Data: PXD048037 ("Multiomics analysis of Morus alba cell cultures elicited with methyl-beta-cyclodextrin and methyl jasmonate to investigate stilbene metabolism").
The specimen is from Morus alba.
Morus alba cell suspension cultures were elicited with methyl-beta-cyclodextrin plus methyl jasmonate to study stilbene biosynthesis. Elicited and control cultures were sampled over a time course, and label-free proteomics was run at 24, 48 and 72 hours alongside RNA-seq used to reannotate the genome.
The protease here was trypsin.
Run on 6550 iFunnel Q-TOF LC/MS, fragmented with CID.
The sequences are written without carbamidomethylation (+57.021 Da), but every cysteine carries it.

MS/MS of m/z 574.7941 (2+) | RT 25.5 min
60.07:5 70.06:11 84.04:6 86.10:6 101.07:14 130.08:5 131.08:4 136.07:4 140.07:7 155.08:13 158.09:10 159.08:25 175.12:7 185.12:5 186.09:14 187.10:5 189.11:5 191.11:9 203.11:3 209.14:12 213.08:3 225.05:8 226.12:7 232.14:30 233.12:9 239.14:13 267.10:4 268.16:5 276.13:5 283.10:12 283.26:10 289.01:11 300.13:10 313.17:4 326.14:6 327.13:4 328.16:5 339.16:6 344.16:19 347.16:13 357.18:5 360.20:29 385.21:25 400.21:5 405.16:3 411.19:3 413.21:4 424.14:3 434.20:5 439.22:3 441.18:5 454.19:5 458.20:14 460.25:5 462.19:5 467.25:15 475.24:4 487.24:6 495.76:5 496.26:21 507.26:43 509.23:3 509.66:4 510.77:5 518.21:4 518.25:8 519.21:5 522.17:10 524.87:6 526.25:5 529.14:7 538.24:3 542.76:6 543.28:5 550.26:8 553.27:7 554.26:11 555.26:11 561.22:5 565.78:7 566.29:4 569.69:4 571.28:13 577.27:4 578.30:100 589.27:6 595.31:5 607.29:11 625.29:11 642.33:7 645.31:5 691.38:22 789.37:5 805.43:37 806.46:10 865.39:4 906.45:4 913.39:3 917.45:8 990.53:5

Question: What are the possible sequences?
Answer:
  SAGQNIAFQGR, 0.99

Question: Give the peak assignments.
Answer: y1 175.12, y2 232.14, y3 360.20, y4 507.26, y5 578.30, y6 691.38, y7 805.43, y8(2+) 467.25, y9 990.53, y9(2+) 495.76, b2 159.08, b5 458.20, b6 571.28, b7 642.33, b9 917.45, y1-NH3 158.09, y9-NH3(2+) 487.24, b4-H2O 326.14, b4-NH3 327.13, b5-NH3 441.18, b6-H2O 553.27, b6-NH3 554.26, b7-NH3 625.29, a2 131.08, precursor-H2O(2+) 565.78, GQ internal 186.09, FQ internal 276.13, GQN internal 300.13, GQNI internal 413.21, Q-NH3 immonium 84.04, L/I immonium 86.10, Q immonium 101.07

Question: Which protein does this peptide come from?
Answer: aspartate-semialdehyde dehydrogenase (L484_005522, W9R0S2, Morus notabilis), residues 77 to 87.

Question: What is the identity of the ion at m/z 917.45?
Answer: You are looking at b9 at m/z 917.45, which corresponds to the first 9 residues (SAGQNIAFQ), charge 1+.